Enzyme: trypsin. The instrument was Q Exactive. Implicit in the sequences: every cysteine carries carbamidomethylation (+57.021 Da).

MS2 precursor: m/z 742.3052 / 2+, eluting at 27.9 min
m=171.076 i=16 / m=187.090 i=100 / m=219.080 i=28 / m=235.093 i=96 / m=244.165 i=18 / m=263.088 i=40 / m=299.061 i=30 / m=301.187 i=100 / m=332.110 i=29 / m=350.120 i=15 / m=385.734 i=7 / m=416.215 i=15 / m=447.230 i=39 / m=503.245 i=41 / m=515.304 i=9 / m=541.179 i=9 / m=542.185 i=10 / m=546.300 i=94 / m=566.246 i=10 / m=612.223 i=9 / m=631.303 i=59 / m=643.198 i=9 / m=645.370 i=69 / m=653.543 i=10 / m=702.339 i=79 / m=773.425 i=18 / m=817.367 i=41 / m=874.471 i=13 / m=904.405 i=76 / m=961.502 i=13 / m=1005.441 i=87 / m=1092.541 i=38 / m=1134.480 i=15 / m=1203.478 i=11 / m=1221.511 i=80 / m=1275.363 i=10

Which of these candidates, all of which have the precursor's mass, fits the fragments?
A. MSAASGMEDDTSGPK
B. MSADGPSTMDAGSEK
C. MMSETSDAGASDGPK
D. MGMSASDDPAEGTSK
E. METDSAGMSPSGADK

Candidate C: MMSETSDAGASDGPK.

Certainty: confident, 99%
Peak labels: 244.17 y2, 301.19 y3, 416.22 y4, 503.25 y5, 631.30 y7, 702.34 y8, 817.37 y9, 904.41 y10, 1005.44 y11, 1134.48 y12, 1221.51 y13, 263.09 b2, 350.12 b3, 332.11 b3-H2O, 235.09 a2, 219.08 internal MS